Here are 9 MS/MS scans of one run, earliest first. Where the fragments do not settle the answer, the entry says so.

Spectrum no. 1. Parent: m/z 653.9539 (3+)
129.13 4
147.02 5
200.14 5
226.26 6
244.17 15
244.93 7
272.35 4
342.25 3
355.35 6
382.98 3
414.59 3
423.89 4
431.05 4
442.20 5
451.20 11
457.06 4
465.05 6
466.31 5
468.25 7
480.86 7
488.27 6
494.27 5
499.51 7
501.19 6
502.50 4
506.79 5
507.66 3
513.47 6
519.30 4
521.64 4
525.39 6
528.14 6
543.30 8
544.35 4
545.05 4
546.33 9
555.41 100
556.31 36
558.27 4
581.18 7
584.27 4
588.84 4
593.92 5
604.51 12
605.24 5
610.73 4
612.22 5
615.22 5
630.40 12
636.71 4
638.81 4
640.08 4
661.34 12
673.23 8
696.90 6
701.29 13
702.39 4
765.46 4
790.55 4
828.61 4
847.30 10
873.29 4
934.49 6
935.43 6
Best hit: RGDITSAGS(ph)TSGEDSSQPK (0.50); alternatively RGDITSAGST(ph)SGEDSSQPK (0.30); alternatively RGDITSAGSTS(ph)GEDSSQPK (0.20)
Too few site-determining ions to place the modification firmly.
Assigned peaks (first sequence): 244.17 = y2, 543.30 = b5, 544.35 = b5 isotope, 546.33 = y5, 630.40 = y12(2+) or b6, 661.34 = y6, 701.29 = b7, 847.30 = y8, 934.49 = y9

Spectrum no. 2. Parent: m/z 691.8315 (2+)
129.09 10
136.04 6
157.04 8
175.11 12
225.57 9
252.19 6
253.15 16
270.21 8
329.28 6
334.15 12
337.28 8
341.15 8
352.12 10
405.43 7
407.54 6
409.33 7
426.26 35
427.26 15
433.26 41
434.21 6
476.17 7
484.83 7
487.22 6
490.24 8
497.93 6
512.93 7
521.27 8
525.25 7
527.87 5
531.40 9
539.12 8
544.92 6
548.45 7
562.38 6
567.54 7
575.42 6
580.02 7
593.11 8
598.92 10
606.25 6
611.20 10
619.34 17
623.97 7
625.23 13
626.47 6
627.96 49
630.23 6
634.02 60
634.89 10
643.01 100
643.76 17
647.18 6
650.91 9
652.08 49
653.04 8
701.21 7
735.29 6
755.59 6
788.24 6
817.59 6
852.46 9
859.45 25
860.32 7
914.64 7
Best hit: RLSS(ph)PLTDSGNR (0.65); alternatively RLS(ph)SPLTDSGNR (0.20)
Too few site-determining ions to place the modification firmly.
Assigned peaks (first sequence): 129.09 = a1, 157.04 = y1-H2O, 175.11 = y1, 252.19 = b2-H2O, 253.15 = b2-NH3, 270.21 = b2, 426.26 = b4-H3PO4, 433.26 = y4, 434.21 = y4 isotope, 643.01 = parent-H3PO4(2+), 852.46 = b8-H3PO4, 859.45 = y8, 860.32 = y8 isotope

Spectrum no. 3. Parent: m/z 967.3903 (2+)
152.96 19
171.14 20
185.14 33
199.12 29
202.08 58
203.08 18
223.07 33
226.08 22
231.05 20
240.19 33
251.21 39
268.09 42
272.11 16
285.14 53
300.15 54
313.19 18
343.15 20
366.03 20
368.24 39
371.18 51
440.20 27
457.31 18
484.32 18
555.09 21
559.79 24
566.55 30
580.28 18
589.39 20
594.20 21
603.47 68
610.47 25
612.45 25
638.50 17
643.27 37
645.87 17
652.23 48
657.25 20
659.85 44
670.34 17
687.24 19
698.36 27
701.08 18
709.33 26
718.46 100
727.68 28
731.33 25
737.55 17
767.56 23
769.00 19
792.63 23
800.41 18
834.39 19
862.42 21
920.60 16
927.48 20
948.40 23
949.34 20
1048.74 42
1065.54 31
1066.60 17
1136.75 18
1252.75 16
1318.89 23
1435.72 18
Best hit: NST(ph)PSDASS(ph)TKNTDHIV (0.40); alternatively NST(ph)PSDAS(ph)STKNTDHIV (0.20); alternatively NST(ph)PS(ph)DASSTKNTDHIV (0.15); alternatively NST(ph)PSDASST(ph)KNTDHIV (0.05)
Too few site-determining ions to place the modification firmly.
Assigned peaks (first sequence): 185.14 = b2-NH3, 202.08 = b2, 231.05 = y2, 285.14 = b3-H3PO4, 366.03 = b3-NH3, 368.24 = y3, 698.36 = y6, 727.68 = y13(2+) or y14-H3PO4(2+), 927.48 = y8, 1252.75 = y11

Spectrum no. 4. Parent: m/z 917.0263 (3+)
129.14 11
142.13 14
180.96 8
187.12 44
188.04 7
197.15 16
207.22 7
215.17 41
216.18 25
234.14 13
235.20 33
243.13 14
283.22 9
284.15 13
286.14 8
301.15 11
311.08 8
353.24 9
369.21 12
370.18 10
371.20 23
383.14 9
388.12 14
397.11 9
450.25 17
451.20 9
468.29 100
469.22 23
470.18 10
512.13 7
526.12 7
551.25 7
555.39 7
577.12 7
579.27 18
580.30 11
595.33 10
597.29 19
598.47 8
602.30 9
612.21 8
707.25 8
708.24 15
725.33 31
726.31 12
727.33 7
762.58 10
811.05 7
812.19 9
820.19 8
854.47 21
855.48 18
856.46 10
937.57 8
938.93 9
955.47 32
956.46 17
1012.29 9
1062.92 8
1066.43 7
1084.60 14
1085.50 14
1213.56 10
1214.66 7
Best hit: ITSQGDLEADGS(ph)S(ph)DEETEQEPHSK (0.80); alternatively ITS(ph)QGDLEADGS(ph)SDEETEQEPHSK (0.10); alternatively ITS(ph)QGDLEADGSS(ph)DEETEQEPHSK (0.05)
Too few site-determining ions to place the modification firmly.
Assigned peaks (first sequence): 129.14 = y1-H2O, 187.12 = a2, 197.15 = b2-H2O, 215.17 = b2, 234.14 = y2, 284.15 = b3-H2O, 353.24 = y3-H2O, 371.20 = y3, 450.25 = y4-H2O, 468.29 = y4, 597.29 = y5, 598.47 = y5 isotope, 602.30 = b6, 725.33 = y6, 726.31 = y6 isotope, 854.47 = y7, 955.47 = y8, 956.46 = y8 isotope, 1084.60 = y9, 1213.56 = y10, 1214.66 = y10 isotope

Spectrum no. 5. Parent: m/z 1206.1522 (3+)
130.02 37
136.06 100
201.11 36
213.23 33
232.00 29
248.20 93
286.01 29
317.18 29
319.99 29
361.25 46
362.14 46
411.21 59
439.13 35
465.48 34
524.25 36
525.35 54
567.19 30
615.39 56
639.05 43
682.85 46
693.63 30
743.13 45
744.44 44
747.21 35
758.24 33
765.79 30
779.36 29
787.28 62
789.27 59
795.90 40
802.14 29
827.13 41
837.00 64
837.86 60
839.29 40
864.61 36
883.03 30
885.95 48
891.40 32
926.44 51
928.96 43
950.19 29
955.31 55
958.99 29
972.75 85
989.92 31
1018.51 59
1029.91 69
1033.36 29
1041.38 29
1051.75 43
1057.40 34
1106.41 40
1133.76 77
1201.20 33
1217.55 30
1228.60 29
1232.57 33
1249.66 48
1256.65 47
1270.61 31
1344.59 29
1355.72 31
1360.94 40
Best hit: KRGS(ph)SSFGNDDINNNDDDDDANEDDESAYLTK (0.35); alternatively KRGSSS(ph)FGNDDINNNDDDDDANEDDESAYLTK (0.25); alternatively KRGSS(ph)SFGNDDINNNDDDDDANEDDESAYLTK (0.25)
Too few site-determining ions to place the modification firmly.
Assigned peaks (first sequence): 136.06 = imm. Y, 248.20 = y2, 361.25 = y3, 411.21 = b4-H3PO4, 524.25 = y4, 567.19 = b11-H3PO4(2+), 926.44 = y8, 950.19 = b17-H2O(2+) or b17-NH3(2+), 958.99 = b17(2+), 1018.51 = b10-H3PO4, 1041.38 = y9, 1344.59 = b12, 1355.72 = y12

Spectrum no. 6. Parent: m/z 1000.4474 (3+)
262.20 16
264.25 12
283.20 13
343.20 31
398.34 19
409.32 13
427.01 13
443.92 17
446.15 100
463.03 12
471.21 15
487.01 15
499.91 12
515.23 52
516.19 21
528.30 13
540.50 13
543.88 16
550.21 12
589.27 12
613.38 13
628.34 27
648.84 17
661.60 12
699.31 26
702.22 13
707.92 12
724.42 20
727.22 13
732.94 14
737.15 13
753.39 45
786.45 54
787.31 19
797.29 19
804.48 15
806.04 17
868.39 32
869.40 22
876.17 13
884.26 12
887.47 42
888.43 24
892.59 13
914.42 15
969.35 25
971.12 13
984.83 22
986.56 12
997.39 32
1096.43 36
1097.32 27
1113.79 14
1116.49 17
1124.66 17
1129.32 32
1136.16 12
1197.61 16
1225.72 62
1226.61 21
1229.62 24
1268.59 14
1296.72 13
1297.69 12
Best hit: RADQGPQDEVEATQM(ox)NDLTSAIS(ph)PSSR (0.95)
Assigned peaks: 262.20 = y2, 343.20 = b3, 446.15 = y4, 471.21 = b4, 515.23 = y5-H3PO4, 516.19 = y5-H3PO4 isotope, 528.30 = b5, 613.38 = y5 or b11(2+), 628.34 = y6-H3PO4, 648.84 = b12(2+), 699.31 = y7-H3PO4 or b13(2+), 753.39 = b7, 786.45 = y8-H3PO4, 787.31 = y8-H3PO4 isotope, 797.29 = y7, 868.39 = b8, 869.40 = b8 isotope, 884.26 = y8, 887.47 = y9-H3PO4, 888.43 = y9-H3PO4 isotope, 997.39 = b9, 1096.43 = b10, 1097.32 = b10 isotope, 1225.72 = b11, 1226.61 = b11 isotope, 1229.62 = y12-H3PO4, 1268.59 = b23-H2O(2+) or a12, 1296.72 = b12, 1297.69 = b12 isotope

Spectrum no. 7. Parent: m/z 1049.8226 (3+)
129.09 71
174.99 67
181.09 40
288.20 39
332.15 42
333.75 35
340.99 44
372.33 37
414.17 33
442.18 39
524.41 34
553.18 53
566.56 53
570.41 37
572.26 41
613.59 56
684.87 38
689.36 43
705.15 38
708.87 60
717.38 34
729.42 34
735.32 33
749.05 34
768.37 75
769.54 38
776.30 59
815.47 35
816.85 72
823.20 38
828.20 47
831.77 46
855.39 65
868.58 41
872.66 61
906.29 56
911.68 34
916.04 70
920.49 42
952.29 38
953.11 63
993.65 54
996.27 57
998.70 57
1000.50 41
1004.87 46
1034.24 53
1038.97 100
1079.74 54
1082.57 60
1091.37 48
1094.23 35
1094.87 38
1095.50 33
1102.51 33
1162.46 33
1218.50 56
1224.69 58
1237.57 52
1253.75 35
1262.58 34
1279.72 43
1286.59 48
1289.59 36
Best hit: LSSLS(ph)ASTSNIS(ph)PSTSSTSISHSPTPANLR (0.20); alternatively LSS(ph)LSASTSNIS(ph)PSTSSTSISHSPTPANLR (0.15); alternatively LS(ph)SLSASTSNIS(ph)PSTSSTSISHSPTPANLR (0.15); alternatively LSSLSAS(ph)TSNIS(ph)PSTSSTSISHSPTPANLR (0.10)
Too few site-determining ions to place the modification firmly.
Assigned peaks (first sequence): 174.99 = y1, 288.20 = y2, 570.41 = y5, 768.37 = y7, 769.54 = y7 isotope, 855.39 = y8, 920.49 = y18(2+), 1079.74 = y10, 1279.72 = y12, 1289.59 = b25(2+)

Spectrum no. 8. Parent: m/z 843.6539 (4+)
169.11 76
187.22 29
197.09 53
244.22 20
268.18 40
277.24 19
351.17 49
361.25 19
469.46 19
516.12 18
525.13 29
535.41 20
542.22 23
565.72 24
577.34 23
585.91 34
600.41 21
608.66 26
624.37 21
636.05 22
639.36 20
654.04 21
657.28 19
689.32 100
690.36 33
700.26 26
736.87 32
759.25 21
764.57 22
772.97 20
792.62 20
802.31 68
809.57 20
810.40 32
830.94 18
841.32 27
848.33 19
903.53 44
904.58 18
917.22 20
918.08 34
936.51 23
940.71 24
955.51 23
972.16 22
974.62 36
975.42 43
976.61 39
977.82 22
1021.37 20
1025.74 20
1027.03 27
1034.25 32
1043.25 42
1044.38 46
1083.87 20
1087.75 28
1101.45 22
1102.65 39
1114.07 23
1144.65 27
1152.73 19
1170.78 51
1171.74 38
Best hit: KKGS(ph)GEDDEEETETTPTSTVPVATIAQETLK (0.30); alternatively KKGSGEDDEEETETT(ph)PTSTVPVATIAQETLK (0.20); alternatively KKGSGEDDEEET(ph)ETTPTSTVPVATIAQETLK (0.15); alternatively KKGSGEDDEEETET(ph)TPTSTVPVATIAQETLK (0.10)
Too few site-determining ions to place the modification firmly.
Assigned peaks (first sequence): 361.25 = y3, 585.91 = y11(2+), 600.41 = y5-H2O, 639.36 = a6 or b17(3+), 689.32 = y6, 690.36 = y6 isotope, 759.25 = b14-H3PO4(2+), 802.31 = y7, 903.53 = y8, 904.58 = y8 isotope, 974.62 = y9, 1044.38 = y20(2+), 1101.45 = b20(2+) or b21-H3PO4(2+), 1152.73 = y11-H2O, 1170.78 = y11, 1171.74 = y11 isotope

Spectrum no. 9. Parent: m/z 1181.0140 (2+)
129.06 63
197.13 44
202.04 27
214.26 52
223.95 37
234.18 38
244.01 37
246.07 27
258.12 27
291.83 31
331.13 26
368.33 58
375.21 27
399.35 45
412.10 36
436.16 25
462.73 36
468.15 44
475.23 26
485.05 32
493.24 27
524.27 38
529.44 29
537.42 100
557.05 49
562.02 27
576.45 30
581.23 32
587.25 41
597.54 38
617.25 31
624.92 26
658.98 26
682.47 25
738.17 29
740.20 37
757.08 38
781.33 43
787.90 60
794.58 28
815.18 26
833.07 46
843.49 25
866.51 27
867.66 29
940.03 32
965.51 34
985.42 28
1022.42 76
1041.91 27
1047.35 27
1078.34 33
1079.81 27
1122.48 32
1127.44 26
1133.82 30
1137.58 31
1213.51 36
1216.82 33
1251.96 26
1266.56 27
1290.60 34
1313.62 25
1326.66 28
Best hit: QINENTS(ph)DLEDGVESITSDSK (0.60); alternatively QINENT(ph)SDLEDGVESITSDSK (0.35)
Too few site-determining ions to place the modification firmly.
Assigned peaks (first sequence): 129.06 = y1-H2O, 214.26 = a2, 234.18 = y2, 331.13 = y3-H2O, 436.16 = y4, 468.15 = b4-NH3, 485.05 = b4, 537.42 = y5, 581.23 = b5-H2O, 624.92 = y12-H2O(2+), 682.47 = b6-H2O, 833.07 = y16-H3PO4(2+), 866.51 = y8, 965.51 = y9, 1022.42 = y10, 1078.34 = b9-NH3, 1137.58 = y11, 1266.56 = y12

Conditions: Sample organism: Saccharomyces cerevisiae. Protease used: trypsin. Mass spectrometer: Orbitrap Fusion Lumos. Fragment tolerance: 0.5 m/z.